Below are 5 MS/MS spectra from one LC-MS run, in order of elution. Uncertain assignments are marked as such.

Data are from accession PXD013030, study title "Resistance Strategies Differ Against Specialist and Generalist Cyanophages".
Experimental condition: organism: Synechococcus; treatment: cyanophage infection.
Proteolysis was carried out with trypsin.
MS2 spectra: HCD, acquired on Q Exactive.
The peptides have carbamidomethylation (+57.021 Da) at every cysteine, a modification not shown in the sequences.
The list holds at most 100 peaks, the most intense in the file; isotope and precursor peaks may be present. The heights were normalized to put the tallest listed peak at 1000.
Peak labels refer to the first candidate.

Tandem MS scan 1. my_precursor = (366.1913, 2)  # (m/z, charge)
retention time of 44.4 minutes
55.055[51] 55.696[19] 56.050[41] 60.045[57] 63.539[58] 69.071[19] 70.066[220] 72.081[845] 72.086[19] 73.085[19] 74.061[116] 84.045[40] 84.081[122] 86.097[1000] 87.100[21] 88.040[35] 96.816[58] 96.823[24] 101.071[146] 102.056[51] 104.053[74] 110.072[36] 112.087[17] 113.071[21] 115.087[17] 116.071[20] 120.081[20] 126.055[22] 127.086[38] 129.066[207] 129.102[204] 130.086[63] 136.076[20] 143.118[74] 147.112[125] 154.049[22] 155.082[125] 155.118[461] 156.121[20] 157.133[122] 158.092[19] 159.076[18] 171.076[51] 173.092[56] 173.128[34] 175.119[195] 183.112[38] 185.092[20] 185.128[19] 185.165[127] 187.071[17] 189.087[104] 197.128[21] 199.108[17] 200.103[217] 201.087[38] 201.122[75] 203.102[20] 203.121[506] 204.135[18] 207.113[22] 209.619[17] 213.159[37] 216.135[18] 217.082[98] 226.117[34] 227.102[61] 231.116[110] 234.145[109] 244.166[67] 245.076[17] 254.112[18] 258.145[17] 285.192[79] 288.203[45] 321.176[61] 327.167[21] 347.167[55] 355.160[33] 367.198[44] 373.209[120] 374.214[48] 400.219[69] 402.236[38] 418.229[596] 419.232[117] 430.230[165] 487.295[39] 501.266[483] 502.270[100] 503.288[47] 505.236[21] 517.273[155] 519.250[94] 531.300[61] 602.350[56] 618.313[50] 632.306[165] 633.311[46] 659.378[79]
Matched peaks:
mz,ion
70.07,imm P
72.08,imm V
73.09,imm V 13C
84.05,imm E-H2O
84.08,imm K-NH3
102.06,imm E
104.05,imm M
129.10,y1-H2O
130.09,y1-NH3
147.11,y1
203.12,a2
226.12,int(AGP)
231.12,b2
258.15,y2-H2O
355.16,int(AGPE)
373.21,y3
374.21,y3 13C
430.23,y4
501.27,y5
502.27,y5 13C
632.31,y6
633.31,y6 13C
Ranking:
- VMAGPEK, 80%
Probable co-eluting peptide: AGAIPSSK [z=2] - b2 129.07, b3 200.10, y2 234.15, y3 321.18, y4 418.23, y6 602.35

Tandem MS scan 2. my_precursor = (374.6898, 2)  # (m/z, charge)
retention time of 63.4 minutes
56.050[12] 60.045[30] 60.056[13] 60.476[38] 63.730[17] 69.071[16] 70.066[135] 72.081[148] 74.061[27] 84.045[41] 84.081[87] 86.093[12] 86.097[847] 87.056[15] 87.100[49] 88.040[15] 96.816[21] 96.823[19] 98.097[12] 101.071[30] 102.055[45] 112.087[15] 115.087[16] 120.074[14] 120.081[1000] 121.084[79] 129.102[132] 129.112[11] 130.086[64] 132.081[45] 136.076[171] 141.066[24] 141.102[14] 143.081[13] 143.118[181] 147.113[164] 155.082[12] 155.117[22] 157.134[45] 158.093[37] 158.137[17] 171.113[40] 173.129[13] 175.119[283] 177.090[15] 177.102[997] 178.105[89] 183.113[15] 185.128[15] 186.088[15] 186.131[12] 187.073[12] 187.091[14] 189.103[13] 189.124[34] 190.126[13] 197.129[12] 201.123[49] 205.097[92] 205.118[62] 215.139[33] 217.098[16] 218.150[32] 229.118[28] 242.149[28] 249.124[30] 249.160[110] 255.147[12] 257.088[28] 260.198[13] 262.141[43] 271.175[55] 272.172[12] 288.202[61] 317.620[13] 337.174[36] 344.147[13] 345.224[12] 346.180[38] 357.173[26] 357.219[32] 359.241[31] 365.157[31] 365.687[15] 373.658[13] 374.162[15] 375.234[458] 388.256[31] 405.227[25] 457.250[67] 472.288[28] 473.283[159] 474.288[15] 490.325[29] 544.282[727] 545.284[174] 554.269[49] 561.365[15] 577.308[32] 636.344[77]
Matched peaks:
mz,ion
60.05,imm S
70.07,imm P
84.05,imm Q-NH3
101.07,imm Q
112.09,imm R-NH3
120.08,imm F
121.08,imm F 13C
155.08,int(PG)
158.09,y1-NH3
175.12,y1
177.10,a2
178.11,a2 13C
205.10,b2
337.17,y6-H2O^2+
346.18,y6^2+
365.69,precursor-H2O^2+
457.25,y4
544.28,y5
545.28,y5 13C
Ranking:
- GFSQPGR, 25%

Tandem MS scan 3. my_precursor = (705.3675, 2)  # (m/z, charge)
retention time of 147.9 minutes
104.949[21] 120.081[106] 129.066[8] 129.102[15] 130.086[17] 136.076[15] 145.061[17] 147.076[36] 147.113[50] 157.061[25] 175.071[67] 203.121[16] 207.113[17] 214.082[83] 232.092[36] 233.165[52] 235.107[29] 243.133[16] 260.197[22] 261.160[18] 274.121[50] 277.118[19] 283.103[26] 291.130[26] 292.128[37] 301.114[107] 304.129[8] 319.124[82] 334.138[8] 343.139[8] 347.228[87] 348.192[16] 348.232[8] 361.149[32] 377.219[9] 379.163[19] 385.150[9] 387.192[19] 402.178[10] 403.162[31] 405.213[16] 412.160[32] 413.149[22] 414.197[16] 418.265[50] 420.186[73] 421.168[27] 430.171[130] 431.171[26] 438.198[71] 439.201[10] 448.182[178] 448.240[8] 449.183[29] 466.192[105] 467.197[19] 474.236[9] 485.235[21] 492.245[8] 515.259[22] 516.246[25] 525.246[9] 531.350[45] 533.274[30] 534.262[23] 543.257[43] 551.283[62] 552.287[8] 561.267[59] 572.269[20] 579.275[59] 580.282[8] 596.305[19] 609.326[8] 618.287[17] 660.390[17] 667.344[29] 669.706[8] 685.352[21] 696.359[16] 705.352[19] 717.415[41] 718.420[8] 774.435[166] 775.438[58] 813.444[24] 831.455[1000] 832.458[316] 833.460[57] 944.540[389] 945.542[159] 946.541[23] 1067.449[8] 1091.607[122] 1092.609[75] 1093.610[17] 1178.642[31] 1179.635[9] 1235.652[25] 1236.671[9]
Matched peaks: no assignments
Ranking: unidentified

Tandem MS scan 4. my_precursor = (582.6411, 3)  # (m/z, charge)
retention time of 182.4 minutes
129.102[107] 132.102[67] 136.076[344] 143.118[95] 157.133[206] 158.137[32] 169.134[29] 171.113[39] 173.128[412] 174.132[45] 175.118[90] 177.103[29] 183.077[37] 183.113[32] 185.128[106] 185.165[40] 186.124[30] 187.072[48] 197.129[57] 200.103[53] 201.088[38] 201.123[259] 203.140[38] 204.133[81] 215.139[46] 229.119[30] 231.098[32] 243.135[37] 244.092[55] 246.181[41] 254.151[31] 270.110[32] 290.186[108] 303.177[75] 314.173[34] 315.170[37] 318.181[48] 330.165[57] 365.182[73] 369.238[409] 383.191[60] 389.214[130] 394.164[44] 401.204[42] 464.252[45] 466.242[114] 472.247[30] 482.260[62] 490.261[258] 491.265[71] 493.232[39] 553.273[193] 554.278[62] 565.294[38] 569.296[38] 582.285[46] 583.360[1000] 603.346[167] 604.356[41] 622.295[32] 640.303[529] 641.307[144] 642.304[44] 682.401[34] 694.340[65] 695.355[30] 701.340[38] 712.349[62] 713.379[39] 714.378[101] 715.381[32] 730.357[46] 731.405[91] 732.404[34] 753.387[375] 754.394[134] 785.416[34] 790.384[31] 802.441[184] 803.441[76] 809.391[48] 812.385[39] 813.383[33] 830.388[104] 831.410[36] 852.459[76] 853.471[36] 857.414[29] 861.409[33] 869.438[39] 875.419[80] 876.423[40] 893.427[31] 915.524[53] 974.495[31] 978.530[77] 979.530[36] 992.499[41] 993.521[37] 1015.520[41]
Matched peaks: no assignments
Ranking: none found
Seems to contain ions of: EGLTVTEYVISSYGAR [z=3] - y1 175.12, b2 187.07, y3 303.18, b4 401.20, y4 466.24, y5 553.27, y6 640.30, b7 730.36, y7 753.39, y8 852.46, b8 893.43, b9 992.50, y9 1015.52

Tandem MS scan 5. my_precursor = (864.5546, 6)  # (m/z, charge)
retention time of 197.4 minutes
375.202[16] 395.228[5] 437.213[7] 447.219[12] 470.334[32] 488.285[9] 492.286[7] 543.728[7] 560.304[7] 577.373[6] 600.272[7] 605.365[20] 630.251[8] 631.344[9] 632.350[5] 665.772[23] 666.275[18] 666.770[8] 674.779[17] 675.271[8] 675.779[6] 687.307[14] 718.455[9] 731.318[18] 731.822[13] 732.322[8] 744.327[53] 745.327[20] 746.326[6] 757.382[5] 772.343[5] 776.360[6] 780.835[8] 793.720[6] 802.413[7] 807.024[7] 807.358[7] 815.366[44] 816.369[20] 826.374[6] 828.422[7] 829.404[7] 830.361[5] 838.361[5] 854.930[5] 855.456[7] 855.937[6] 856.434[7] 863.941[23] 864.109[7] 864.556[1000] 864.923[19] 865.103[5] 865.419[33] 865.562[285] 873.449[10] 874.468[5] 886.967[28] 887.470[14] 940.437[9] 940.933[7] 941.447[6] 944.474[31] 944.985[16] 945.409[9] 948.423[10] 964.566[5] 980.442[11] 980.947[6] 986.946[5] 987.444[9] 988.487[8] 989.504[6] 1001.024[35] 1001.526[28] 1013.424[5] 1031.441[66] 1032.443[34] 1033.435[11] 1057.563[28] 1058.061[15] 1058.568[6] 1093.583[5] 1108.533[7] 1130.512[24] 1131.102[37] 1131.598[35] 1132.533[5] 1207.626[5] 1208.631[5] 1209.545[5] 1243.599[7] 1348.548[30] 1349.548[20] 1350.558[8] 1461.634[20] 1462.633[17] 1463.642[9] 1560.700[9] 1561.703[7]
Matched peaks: no assignments
Ranking: unknown